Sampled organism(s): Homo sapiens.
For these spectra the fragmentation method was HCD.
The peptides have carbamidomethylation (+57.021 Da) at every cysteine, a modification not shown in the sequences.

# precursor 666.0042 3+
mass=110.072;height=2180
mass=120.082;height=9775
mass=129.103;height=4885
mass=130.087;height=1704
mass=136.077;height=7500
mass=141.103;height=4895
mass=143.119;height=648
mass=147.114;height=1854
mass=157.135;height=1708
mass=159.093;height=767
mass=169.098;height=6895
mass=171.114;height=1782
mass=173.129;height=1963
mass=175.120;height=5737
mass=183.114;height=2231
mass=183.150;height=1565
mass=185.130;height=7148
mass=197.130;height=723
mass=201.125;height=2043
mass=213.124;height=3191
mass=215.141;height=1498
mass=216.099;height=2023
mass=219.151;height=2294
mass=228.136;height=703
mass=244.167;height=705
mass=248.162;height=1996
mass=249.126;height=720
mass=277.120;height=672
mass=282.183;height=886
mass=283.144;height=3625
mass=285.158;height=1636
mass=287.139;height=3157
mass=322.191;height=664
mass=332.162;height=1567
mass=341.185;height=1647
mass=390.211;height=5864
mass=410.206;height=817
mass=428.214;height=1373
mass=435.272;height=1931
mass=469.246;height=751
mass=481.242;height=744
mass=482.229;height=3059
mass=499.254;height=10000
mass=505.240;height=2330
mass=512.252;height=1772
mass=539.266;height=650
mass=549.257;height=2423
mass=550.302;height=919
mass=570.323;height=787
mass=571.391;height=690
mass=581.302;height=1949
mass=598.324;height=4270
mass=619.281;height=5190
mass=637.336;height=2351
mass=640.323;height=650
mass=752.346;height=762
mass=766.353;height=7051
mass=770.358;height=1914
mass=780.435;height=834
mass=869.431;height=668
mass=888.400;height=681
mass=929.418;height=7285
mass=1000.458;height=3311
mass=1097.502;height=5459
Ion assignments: 175.120 [y1 +R], 390.211 [y3 +SQ], 505.240 [y4 +D], 619.281 [y5 +N], 766.353 [y6 +F], 929.418 [y7 +Y], 1000.458 [y8 +A], 1097.502 [y9 +P], 549.257 [y9^2], 469.246 [b5-18], 332.162 [PAY internal], 120.082 [imm F], 136.077 [imm Y]
Matches:
  TAKN(deam)AVITVPAYFNDSQR - fair
  TAKNAVITVPAYFNDSQR selected as M+1 - speculative
The extra dalton could be deamidation or an isotope peak.
Protein: Stress-70 protein, mitochondrial (HSPA9, P38646); Precursor neutral mass: 1994.991 Da